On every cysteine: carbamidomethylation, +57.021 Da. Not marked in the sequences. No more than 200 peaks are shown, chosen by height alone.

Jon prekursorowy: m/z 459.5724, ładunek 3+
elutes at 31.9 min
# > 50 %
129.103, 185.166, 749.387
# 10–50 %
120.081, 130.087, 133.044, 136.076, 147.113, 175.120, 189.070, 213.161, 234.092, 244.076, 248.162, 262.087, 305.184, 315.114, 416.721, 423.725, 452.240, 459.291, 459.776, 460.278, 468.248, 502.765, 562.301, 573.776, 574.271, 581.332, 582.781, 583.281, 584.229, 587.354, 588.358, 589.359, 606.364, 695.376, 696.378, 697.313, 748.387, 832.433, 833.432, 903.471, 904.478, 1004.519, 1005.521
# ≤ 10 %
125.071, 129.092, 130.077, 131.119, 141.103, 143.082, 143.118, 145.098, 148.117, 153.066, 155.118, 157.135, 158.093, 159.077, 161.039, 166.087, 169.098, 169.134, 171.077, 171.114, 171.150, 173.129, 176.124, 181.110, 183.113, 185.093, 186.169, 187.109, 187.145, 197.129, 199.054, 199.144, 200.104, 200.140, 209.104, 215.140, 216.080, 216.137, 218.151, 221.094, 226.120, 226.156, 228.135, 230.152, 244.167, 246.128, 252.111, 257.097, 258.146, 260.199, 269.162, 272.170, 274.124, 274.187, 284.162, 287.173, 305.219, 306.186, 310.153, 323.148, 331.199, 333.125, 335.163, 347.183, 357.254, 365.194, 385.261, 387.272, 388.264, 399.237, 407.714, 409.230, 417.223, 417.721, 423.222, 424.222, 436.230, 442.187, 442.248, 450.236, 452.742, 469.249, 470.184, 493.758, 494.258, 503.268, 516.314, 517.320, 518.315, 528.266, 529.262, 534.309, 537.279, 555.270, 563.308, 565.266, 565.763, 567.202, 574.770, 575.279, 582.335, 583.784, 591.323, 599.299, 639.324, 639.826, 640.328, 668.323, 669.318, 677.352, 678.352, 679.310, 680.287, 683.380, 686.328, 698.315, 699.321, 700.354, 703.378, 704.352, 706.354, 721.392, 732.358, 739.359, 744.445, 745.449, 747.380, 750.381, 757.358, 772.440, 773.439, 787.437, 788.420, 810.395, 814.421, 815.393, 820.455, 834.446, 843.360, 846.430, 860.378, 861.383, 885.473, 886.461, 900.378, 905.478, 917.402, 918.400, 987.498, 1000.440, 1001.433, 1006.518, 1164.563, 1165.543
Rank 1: VICTAHNLYGTK
Certainty: 0.99
Protein match: Myelin-associated glycoprotein (MAG, A0A6J2EWZ0)
Residues: 527-538
Matched peaks:
185.166,a(2)
129.103,y(1)-H2O
582.781,y(10)++
147.113,y(1)
695.376,y(6)
832.433,y(7)
130.087,y(1)-NH3
583.281,y(10)++ isotope
305.184,y(3)
903.471,y(8)
136.076,imm Y
468.248,y(4)
416.721,y(7)++
1004.519,y(9)
133.044,imm C(cam)
574.271,y(10)-NH3++
234.092,int. CT-CO
262.087,int. CT
904.478,y(8) isotope
581.332,y(5)
213.161,b(2)
315.114,int. CTA-H2O
1005.521,y(9) isotope
833.432,y(7) isotope
452.240,y(8)++
502.765,y(9)++
696.378,y(6) isotope
244.076,int. CT-H2O
248.162,y(2)
573.776,y(10)-H2O++
574.770,y(10)-NH3++ isotope
583.784,y(10)++ 2nd isotope
274.124,int. IC
186.169,a(2) isotope
639.324,y(11)++
417.223,y(7)++ isotope
252.111,int. HN
470.184,int. CTAH
323.148,int. AHN
333.125,int. CTA
209.104,int. AH
503.268,y(9)++ isotope
1164.563,y(10)
436.230,int. AHNL
246.128,int. IC-CO
230.152,y(2)-H2O
814.421,y(7)-H2O
365.194,int. HNL
582.335,y(5) isotope
494.258,y(9)-H2O++ isotope
493.758,y(9)-H2O++
407.714,y(7)-H2O++
287.173,y(3)-H2O
452.742,y(8)++ isotope
450.236,y(4)-H2O
469.249,y(4) isotope
181.110,int. AH-CO
148.117,y(1) isotope
905.478,y(8) 2nd isotope
310.153,int. TAH
639.826,y(11)++ isotope
987.498,y(9)-NH3
228.135,int. NL
306.186,y(3) isotope
1006.518,y(9) 2nd isotope
200.140,int. NL-CO
221.094,int. YG
417.721,y(7)++ 2nd isotope
159.077,int. GT

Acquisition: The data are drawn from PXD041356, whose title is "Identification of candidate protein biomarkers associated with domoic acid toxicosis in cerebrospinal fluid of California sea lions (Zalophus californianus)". Species sampled: Zalophus californianus. Conditions of this sample: material: cerebrospinal fluid; setting: stranded animals in rehabilitation, collected post-mortem. Digested with trypsin. Data acquired on Orbitrap Fusion Lumos.